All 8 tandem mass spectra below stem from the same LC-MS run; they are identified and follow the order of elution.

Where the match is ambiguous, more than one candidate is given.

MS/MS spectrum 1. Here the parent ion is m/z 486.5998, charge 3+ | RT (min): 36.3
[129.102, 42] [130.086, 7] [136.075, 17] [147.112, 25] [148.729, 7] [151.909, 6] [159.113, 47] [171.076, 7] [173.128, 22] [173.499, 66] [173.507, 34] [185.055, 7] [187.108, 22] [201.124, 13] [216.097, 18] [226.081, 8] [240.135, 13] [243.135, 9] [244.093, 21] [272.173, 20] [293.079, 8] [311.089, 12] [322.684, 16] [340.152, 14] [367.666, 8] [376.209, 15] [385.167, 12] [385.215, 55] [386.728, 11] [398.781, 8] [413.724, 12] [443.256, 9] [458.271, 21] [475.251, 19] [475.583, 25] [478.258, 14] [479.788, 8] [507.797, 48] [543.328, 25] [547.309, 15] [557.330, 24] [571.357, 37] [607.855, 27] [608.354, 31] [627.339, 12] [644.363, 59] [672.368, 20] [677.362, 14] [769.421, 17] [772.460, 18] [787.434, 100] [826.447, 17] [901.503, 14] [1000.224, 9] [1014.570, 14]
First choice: NETVIEKPTDALK (0.99)
PTMs: none
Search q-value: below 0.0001
Peaks accounted for: y1-18 129.10, y1-17 130.09, y1 147.11, a2 216.10, b2-18 226.08, b2 244.09, y6^2 322.68, y7^2 386.73, y9^2 507.80, y5 547.31, y10^2 557.33, y11^2 607.86, y11^2 isotope 608.35, y6-17 627.34, y6 644.36, y12^2 672.37, y7 772.46, y8 901.50, y9 1014.57

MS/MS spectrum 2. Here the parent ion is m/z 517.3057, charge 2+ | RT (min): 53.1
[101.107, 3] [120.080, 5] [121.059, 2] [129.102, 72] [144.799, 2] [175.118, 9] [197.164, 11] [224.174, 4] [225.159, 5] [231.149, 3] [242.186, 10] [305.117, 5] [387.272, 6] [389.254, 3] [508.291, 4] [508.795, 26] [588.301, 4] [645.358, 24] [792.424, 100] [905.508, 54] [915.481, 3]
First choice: KLFEELVR (0.99)
PTMs: none
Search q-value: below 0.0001
Taxon: Sus scrofa
Peaks accounted for: a1 101.11, imm(F) 120.08, y1 175.12, b2-18 224.17, b2-17 225.16, b2 242.19, y3 387.27, b3 389.25, parent-17^2 508.80, y5 645.36, y6 792.42, y7 905.51

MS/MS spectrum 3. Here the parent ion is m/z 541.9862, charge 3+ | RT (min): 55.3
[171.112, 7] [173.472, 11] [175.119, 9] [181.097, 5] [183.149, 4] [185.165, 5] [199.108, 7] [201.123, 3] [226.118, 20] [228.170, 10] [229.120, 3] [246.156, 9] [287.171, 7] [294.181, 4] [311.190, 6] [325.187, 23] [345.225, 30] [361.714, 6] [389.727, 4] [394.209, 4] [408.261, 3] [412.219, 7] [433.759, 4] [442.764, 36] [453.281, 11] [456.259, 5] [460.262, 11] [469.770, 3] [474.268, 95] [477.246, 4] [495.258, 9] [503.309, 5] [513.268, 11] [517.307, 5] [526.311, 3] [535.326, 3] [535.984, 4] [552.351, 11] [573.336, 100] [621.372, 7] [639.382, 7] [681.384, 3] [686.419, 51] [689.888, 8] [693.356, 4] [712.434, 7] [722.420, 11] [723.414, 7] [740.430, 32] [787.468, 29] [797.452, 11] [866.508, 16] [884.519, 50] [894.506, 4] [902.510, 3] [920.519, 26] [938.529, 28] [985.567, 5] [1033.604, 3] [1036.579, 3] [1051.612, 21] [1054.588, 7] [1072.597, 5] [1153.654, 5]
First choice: KVPQVSTPTLVEVAR (0.99)
PTMs: none
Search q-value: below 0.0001
Peaks accounted for: int. VA 171.11, y1 175.12, int. TP-18 181.10, int. TP 199.11, int. VE-28 201.12, int. PQ 226.12, b2 228.17, int. VE 229.12, y2 246.16, y5^2 287.17, b6-18^2 311.19, int. VPQ 325.19, y3 345.23, b7-18^2 361.71, int. PQVS 412.22, y8-18^2 433.76, y8^2 442.76, b4 453.28, y4-18 456.26, b9^2 469.77, y4 474.27, int. PQVST 513.27, b10-18^2 517.31, b10^2 526.31, b5-17 535.33, parent-18^3 535.98, b5 552.35, y5 573.34, b6-18 621.37, b6 639.38, b13-17^2 681.38, y6 686.42, a7 712.43, b7-18 722.42, b7 740.43, y7 787.47, y8-18 866.51, y8 884.52, b9-18 920.52, b9 938.53, y9 985.57, b10-18 1033.60, b10 1051.61, y10-18 1054.59, y10 1072.60, y11-18 1153.65

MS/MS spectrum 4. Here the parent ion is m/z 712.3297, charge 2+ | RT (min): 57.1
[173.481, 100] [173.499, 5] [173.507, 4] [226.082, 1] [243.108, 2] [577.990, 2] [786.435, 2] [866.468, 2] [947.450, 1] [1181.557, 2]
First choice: NQSFC(cm)PTVNLDK (0.90)
PTMs: carboxymethylation on C5
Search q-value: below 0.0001
Peaks accounted for: b2-17 226.08, b2 243.11, y7 786.44, y8 947.45, y10 1181.56

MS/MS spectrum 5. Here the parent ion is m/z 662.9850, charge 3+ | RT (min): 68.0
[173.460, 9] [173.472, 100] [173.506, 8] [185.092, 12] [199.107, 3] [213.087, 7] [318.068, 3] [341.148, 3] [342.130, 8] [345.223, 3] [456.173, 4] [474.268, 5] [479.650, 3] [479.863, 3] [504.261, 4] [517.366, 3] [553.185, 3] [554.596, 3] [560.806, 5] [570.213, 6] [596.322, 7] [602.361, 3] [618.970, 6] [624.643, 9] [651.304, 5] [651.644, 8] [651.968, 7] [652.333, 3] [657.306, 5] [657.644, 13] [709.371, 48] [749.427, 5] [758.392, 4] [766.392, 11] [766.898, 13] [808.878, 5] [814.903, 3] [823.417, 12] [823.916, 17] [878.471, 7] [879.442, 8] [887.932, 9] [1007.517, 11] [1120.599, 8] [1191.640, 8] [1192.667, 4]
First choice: DPENNPEALEEFKEVAR (0.99)
PTMs: none
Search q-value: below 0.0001
Peaks accounted for: a2 185.09, b2 213.09, int. PEN 341.15, b3 342.13, y3 345.22, b4 456.17, y4 474.27, y8^2 504.26, b5-17 553.19, y9^2 560.81, b5 570.21, y10^2 596.32, y5 602.36, y16^3 624.64, y11-17^2 652.33, parent-17^3 657.31, y12^2 709.37, y6 749.43, y13^2 766.39, y13^2 isotope 766.90, y14-17^2 814.90, y14^2 823.42, y14^2 isotope 823.92, y7 878.47, y15^2 887.93, y8 1007.52, y9 1120.60, y10 1191.64

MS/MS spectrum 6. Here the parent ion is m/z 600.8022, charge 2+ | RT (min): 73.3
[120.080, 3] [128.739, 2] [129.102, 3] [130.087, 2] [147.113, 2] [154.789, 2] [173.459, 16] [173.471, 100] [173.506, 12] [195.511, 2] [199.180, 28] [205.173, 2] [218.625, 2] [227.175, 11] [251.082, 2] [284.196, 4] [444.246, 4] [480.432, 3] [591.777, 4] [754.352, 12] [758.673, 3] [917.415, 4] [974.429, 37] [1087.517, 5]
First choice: IIGYFVEAC(cm)K (0.99)
PTMs: carboxymethylation on C9
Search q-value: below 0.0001
Peaks accounted for: imm(F) 120.08, y1-18 129.10, y1-17 130.09, y1 147.11, a2 199.18, b2 227.18, b3 284.20, y6 754.35, y7 917.42, y8 974.43, y9 1087.52

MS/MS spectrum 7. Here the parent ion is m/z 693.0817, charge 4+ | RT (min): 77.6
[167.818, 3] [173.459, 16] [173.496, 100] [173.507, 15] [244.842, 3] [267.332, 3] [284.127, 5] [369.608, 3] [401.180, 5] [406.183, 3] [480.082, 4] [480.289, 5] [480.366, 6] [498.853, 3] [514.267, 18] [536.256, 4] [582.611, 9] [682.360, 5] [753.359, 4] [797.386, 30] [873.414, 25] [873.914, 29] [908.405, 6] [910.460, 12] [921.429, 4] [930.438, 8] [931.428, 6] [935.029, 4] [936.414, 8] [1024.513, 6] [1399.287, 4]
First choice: RDELPADLNPLEHDFVEDKEVC(cm)K (0.90)
PTMs: carboxymethylation on C22
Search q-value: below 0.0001
Peaks accounted for: int. PAD 284.13, b3 401.18, b4 514.27, y14^3 582.61, b6 682.36, b7 797.39, y14^2 873.41, y14^2 isotope 873.91, y7 908.41, b8 910.46, y15-18^2 921.43, y15^2 930.44, b9 1024.51

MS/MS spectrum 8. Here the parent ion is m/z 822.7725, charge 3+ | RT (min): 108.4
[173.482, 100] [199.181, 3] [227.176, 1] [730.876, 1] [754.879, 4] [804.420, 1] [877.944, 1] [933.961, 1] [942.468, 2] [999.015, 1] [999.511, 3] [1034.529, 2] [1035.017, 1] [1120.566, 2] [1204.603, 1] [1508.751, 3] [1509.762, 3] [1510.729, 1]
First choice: ILTAALEFVPAHGWTAEAIAEGAK (0.90)
PTMs: none
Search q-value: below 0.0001
Peaks accounted for: a2 199.18, b2 227.18, y15^2 754.88, y17^2 877.94, y18-17^2 933.96, y18^2 942.47, y19^2 999.02, y20^2 1034.53, y22^2 1120.57, y15 1508.75, y15 isotope 1509.76

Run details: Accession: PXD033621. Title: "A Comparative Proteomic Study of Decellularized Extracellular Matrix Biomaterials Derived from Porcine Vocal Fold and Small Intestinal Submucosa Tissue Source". Sampled organism(s): Sus scrofa. The sample: material: vocal fold; treatment: native (not decellularized). Proteolysis was carried out with trypsin. Mass spectrometer used: Orbitrap Fusion.